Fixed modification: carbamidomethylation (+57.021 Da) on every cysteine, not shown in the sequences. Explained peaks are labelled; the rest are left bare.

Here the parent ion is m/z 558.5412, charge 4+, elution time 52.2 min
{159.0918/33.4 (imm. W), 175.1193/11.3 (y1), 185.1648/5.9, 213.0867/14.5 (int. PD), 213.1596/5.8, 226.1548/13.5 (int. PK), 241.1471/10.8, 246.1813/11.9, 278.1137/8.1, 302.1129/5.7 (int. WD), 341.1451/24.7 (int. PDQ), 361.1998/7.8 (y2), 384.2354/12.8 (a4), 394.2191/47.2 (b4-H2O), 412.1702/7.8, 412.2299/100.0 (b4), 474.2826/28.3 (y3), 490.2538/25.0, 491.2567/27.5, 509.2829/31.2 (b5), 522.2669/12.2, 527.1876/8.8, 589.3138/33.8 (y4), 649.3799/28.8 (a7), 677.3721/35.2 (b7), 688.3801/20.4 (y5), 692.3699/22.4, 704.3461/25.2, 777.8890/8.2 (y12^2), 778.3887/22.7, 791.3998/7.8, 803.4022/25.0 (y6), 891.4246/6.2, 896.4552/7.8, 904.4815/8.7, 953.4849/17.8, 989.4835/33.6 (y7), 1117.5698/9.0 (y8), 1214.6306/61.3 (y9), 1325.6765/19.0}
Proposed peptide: RPASPPAPDQPKWDVDIWR (almost certain)
Modifications: none
Formula: C102H151N29O28
Calculated monoisotopic mass: 2230.1283 Da
Bond coverage: 12 of 18
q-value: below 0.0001
Species: Sordaria macrospora
Order not fixed by the main ion series: R1-S4, P6-A7, P8-Q10

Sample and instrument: In terms of species, the sample is from Sordaria macrospora. The sample: strain: R19027 (wild type); genotype: wild type; genome: PRJNA391581; material: mycelium; time: 7 days; medium: BMM liquid medium; method: trypsin digestion, pH 8. Enzyme used for proteolysis: trypsin.